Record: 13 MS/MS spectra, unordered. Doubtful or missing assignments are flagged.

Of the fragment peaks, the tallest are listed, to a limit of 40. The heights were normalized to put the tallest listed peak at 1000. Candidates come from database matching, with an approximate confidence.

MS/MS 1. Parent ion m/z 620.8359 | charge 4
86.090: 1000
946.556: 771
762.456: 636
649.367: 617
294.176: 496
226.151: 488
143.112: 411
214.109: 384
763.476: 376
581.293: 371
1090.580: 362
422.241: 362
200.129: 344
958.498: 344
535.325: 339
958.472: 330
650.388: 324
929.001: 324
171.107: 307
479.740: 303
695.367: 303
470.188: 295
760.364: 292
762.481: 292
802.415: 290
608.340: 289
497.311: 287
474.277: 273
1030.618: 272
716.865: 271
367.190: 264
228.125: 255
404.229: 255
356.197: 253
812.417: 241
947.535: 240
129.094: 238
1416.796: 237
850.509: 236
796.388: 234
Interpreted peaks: 294.18 (y2), 356.20 (internal NLQ), 404.23 (y3-18), 422.24 (y3), 470.19 (internal PEEN), 497.31 (b5), 535.33 (y4), 581.29 (internal PKPEE), 608.34 (b6-17), 649.37 (y5), 695.37 (b7-17), 762.46 (y6), 812.42 (y14-17^2)
Interpretation: GLVNLQSGAPKPEENPSLNIQFK
Confidence: high
Competing matches: n/a
Molecular formula: C110H178N30O35 | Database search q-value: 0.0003 | Observed mass: 2479.314 Da

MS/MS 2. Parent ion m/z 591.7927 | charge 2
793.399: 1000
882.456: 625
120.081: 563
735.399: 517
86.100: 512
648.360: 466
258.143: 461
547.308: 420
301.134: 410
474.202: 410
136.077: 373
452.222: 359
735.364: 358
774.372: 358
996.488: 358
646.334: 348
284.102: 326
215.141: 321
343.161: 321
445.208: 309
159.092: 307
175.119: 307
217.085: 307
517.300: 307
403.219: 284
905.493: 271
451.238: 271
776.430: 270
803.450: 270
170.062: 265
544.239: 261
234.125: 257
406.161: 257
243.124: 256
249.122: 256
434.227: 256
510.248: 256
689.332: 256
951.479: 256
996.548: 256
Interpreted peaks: 86.10 (imm. L/I), 120.08 (imm. F), 159.09 (imm. W), 175.12 (y1), 284.10 (b2-17), 301.13 (b2), 434.23 (y3), 547.31 (y4), 648.36 (y5), 735.40 (y6), 882.46 (y7), 996.49 (y8)
Interpretation: WNFSTLC(cam)VR
Confidence: very high
Competing matches: n/a
Molecular formula: C53H79N15O14S | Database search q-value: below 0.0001 | Observed mass: 1181.571 Da

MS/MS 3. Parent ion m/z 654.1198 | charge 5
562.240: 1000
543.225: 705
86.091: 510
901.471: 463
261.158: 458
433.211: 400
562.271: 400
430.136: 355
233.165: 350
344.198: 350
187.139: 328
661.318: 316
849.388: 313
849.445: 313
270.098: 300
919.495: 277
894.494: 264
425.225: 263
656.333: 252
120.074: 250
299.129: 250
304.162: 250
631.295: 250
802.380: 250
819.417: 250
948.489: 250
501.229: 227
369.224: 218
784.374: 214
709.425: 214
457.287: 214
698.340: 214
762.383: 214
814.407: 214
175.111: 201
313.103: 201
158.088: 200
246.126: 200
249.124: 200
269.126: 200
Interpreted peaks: 233.17 (a2), 261.16 (b2), 304.16 (y2), 344.20 (b3-18), 430.14 (internal PGDC(cam)), 433.21 (y3), 457.29 (b4-18), 543.23 (internal PGDC(cam)L), 562.24 (y4), 661.32 (y5), 849.39 (y7)
Interpretation: IFTLPGDC(cam)LIYPAHDYHGFTVSTVEEER
Confidence: low
Competing matches: n/a
Observed mass: 3265.563 Da

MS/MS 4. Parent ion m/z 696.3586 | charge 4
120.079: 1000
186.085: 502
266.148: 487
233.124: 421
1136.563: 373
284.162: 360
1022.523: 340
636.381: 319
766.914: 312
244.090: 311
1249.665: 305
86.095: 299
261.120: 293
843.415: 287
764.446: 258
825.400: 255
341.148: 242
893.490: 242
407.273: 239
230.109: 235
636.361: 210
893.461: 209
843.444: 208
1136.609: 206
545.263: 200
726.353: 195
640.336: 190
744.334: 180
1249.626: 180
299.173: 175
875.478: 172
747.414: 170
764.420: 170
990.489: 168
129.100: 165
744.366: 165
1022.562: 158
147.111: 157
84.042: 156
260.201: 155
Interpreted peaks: 86.10 (imm. L/I), 120.08 (imm. F), 147.11 (y1), 186.09 (b2), 260.20 (y2), 284.16 (internal PSV), 299.17 (b3), 407.27 (y3), 636.38 (y5), 640.34 (internal PSVLNE), 726.35 (b7-18), 744.37 (b7), 747.41 (y6-17), 764.42 (y6), 766.91 (y13^2), 825.40 (b8-18), 843.42 (b8), 875.48 (y7-18), 893.46 (y7), 990.49 (b9), 1022.52 (y8), 1136.56 (y9), 1249.63 (y10)
Interpretation: GQLTTDQVFPYPSVLNEEQTQFLK
Confidence: very high
Competing matches: n/a
Molecular formula: C126H192N30O41 | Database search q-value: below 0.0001 | Observed mass: 2781.405 Da

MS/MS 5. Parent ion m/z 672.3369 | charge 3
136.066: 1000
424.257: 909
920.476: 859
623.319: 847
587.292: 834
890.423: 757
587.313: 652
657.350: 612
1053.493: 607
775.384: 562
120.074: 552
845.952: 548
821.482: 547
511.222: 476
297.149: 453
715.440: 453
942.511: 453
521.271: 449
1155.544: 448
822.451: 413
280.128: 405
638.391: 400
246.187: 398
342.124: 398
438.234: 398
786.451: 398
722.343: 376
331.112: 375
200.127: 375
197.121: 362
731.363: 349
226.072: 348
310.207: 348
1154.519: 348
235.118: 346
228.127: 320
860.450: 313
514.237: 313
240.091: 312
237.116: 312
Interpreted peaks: 237.12 (y4-17^2), 246.19 (y2), 424.26 (internal PVIN), 521.27 (b5), 587.31 (y5), 638.39 (internal PVINIT), 731.36 (b7-17), 775.38 (y7), 845.95 (y15^2), 890.42 (y8), 1053.49 (y9), 1154.52 (y10)
Interpretation: (pyro)-QNVPVINITYDSTPEDVK
Confidence: high
Competing matches: n/a
Molecular formula: C89H139N21O32 | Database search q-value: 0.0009 | Observed mass: 2013.989 Da

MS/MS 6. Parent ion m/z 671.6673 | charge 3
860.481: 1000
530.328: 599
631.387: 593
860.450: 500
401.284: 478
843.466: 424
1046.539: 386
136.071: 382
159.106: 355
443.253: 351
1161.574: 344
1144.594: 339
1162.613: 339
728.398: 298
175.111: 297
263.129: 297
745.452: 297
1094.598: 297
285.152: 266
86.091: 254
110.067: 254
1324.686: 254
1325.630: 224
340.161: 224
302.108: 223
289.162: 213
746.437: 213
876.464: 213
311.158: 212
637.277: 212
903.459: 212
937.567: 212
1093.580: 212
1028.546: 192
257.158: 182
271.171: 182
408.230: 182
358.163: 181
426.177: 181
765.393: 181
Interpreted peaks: 257.16 (y4-17^2), 340.16 (b4-18), 401.28 (y3), 530.33 (y4), 631.39 (y5), 728.40 (y6-17), 860.45 (y7), 1046.54 (y8), 1161.57 (y9)
Interpretation: SVNGLAFYDWDNTELIR
Confidence: high
Competing matches: n/a
Molecular formula: C91H133N23O29 | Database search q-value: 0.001 | Observed mass: 2011.980 Da

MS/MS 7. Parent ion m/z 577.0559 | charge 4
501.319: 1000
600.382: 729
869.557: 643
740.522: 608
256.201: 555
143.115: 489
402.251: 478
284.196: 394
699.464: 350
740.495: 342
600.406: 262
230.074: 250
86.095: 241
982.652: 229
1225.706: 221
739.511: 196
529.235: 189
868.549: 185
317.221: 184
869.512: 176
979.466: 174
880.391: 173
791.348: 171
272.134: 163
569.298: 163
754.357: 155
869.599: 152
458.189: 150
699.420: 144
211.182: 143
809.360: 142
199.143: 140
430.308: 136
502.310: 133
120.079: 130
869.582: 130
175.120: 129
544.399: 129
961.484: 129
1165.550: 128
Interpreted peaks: 86.10 (imm. L/I), 175.12 (y1), 230.07 (b2), 272.13 (y2-17), 402.25 (y3), 458.19 (b4), 501.32 (y4), 529.24 (b5), 600.38 (y5), 699.46 (y6), 754.36 (b15^2), 869.56 (y8), 1225.71 (y12)
Interpretation: NDLDAVALMHPDGSAVVVVLNR
Confidence: very high
Competing matches: n/a
Molecular formula: C99H165N29O32S | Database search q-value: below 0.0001 | Observed mass: 2304.194 Da

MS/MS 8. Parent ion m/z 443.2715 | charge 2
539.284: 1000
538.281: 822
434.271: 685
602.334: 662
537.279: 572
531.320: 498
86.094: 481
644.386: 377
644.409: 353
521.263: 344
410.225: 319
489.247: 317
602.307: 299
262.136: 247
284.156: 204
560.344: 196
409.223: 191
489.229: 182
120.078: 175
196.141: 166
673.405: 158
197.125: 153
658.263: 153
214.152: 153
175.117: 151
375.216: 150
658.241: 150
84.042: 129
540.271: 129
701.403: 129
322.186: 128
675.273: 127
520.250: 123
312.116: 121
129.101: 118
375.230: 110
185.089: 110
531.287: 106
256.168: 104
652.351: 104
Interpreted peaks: 86.09 (imm. L/I), 129.10 (y1-18), 214.15 (a2), 262.14 (y2), 375.23 (y3), 434.27 (precursor-18^2), 531.32 (y5), 644.41 (y6)
Interpretation: QILGVIDK
Confidence: high
Competing matches: n/a
Molecular formula: C40H72N10O12 | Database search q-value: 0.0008 | Observed mass: 884.528 Da

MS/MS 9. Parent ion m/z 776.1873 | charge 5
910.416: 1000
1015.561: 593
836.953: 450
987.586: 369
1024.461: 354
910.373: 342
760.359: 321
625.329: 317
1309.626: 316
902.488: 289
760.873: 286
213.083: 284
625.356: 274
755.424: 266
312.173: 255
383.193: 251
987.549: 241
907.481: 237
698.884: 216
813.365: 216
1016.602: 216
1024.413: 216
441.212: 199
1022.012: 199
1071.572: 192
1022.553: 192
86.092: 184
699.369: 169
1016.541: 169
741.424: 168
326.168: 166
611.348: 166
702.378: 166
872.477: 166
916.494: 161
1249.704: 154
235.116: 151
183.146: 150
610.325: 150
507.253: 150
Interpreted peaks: 507.25 (y13^3), 610.33 (internal PIDGLN), 625.36 (b11^2), 698.88 (b12^2), 702.38 (b6), 755.42 (b13^2), 760.36 (y13^2), 813.37 (y6), 836.95 (b14^2), 872.48 (b15^2), 902.49 (b8), 907.48 (b16-17^2), 910.42 (y7), 1015.56 (b9), 1022.01 (b18^2), 1024.46 (y8), 1071.57 (b19^2), 1249.70 (b11)
Interpretation: EGRPVYISLPHFLYASPDVSEPIDGLNPNEEEHR
Confidence: high
Competing matches: n/a
Molecular formula: C173H258N46O56 | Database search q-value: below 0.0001 | Observed mass: 3875.900 Da

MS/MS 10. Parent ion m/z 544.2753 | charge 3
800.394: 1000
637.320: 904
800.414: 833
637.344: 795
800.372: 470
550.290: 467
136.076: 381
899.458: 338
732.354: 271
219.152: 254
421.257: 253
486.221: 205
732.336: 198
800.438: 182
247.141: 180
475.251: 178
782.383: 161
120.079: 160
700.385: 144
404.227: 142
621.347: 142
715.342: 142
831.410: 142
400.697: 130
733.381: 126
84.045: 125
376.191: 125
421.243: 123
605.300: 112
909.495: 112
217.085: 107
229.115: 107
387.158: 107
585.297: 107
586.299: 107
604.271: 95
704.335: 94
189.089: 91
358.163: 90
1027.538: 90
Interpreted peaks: 84.05 (imm. E-18), 120.08 (imm. F), 136.08 (imm. Y), 219.15 (a2), 229.12 (internal VE), 247.14 (b2), 400.70 (y6^2), 404.23 (y3-17), 421.26 (y3), 475.25 (b4), 550.29 (y4), 637.32 (y5), 715.34 (b6-17), 732.35 (b6), 782.38 (y6-18), 800.39 (y6), 831.41 (b7), 899.46 (y7), 1027.54 (y8)
Interpretation: VFVEEQVYSEFVR
Confidence: very high
Competing matches: n/a
Molecular formula: C76H111N17O23 | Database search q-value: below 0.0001 | Observed mass: 1629.804 Da

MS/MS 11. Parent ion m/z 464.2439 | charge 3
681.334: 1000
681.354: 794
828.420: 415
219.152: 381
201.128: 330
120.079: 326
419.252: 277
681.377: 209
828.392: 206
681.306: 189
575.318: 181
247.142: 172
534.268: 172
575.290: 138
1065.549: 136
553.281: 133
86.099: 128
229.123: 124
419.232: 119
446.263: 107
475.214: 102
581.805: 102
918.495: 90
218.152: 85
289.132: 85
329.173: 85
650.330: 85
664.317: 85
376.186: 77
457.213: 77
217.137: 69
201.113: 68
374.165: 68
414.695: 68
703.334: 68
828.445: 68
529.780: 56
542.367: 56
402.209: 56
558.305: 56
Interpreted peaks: 86.10 (imm. L/I), 120.08 (imm. F), 201.13 (a2), 218.15 (y2), 229.12 (b2), 446.26 (y4), 581.81 (y10^2), 703.33 (b6), 918.50 (y8), 1065.55 (y9)
Interpretation: DLPFETLEVEAK
Confidence: high
Competing matches: n/a
Molecular formula: C63H99N13O22 | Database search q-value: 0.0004 | Observed mass: 1389.710 Da

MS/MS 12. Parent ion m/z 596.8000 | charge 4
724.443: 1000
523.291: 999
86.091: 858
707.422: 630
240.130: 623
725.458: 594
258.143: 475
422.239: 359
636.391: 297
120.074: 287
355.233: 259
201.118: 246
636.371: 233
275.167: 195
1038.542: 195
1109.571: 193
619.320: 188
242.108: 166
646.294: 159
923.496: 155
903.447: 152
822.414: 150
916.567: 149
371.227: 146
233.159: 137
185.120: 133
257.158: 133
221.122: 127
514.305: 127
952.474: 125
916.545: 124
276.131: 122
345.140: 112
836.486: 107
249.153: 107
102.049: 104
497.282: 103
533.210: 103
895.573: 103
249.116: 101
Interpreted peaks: 240.13 (b3-18), 258.14 (b3), 275.17 (y2), 345.14 (internal SAAD), 371.23 (b4), 422.24 (y3), 523.29 (y4), 636.37 (y5), 707.42 (y6), 923.50 (y8)
Interpretation: GSLLGC(cam)SIDITSAADSEAITFQK
Confidence: high
Competing matches: n/a
Molecular formula: C101H166N26O38S | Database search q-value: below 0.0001 | Observed mass: 2383.171 Da

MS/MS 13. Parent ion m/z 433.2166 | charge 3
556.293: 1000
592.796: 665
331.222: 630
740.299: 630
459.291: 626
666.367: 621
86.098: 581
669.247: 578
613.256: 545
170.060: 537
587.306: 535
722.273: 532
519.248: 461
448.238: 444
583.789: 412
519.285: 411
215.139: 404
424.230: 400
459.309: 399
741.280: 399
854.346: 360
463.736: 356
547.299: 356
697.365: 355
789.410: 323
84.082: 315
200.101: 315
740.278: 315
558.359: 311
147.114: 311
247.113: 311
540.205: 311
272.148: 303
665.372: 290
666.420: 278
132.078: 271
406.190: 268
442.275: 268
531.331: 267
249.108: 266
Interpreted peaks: 84.08 (imm. K-17), 86.10 (imm. L/I), 147.11 (y1), 459.29 (y4), 540.21 (b5), 556.29 (y10^2), 558.36 (y5), 669.25 (b6), 722.27 (b7-18), 740.28 (b7)
Interpretation: DATHDEAVQALK
Confidence: very high
Competing matches: n/a
Molecular formula: C54H88N16O21 | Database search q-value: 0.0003 | Observed mass: 1296.628 Da

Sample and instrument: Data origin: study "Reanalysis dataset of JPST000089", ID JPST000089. Organism: Homo sapiens. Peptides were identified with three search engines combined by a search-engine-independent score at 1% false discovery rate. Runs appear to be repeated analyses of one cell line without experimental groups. Proteolytic enzyme: trypsin. Instrument | TripleTOF 5600.